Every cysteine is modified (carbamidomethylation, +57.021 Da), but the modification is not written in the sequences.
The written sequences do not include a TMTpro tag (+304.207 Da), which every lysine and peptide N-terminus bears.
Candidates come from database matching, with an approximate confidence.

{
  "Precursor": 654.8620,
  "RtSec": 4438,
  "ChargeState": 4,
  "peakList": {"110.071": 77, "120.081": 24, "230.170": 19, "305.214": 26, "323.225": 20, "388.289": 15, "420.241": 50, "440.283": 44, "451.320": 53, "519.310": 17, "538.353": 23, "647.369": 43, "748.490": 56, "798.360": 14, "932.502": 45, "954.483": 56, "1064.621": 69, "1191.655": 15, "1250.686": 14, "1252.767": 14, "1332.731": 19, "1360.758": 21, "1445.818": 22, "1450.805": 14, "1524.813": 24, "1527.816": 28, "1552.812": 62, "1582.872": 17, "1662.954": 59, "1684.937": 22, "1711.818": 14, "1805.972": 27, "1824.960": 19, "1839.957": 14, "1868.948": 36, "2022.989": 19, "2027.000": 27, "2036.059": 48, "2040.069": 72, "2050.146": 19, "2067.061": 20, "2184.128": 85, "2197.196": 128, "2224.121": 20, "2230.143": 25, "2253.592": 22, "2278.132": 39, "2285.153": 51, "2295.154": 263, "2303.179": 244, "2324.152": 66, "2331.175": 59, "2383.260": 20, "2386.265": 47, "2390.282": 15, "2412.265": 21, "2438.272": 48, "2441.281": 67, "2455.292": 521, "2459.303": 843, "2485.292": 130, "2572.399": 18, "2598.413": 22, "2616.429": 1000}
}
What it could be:
#1 DVQIGDIVTVGECRPLSK and a sodium ion in place of a proton (+21.982 Da), position not fixed by the fragments: 0.40
#2 something else: 0.60
Measured neutral mass: 2615.419 Da
Ions assigned: 451.320 y1, 538.353 y2, 748.490 y4, 1064.621 y6, 1250.686 y8, 1450.805 y10, 1662.954 y12, 2197.196 y17, 420.241 b1, 519.310 b2, 647.369 b3, 954.483 b6, 1552.812 b12, 1868.948 b14, 1332.731 y9-17, 1839.957 y14-17, 1524.813 a12, 2616.429 prec, 305.214 intact tag

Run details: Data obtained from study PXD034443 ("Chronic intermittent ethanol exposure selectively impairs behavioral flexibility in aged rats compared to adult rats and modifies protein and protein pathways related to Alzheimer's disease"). Species sampled: Rattus norvegicus. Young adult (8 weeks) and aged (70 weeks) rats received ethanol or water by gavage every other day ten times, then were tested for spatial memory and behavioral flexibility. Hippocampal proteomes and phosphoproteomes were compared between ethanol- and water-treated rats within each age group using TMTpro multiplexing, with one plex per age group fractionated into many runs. Recorded for this sample: material: hippocampus; time: aged (70 weeks old at start); tmt mix: ethanol gavage and water gavage rats; fraction: 3. Proteolysis was carried out with trypsin. The spectra were recorded on Q Exactive HF.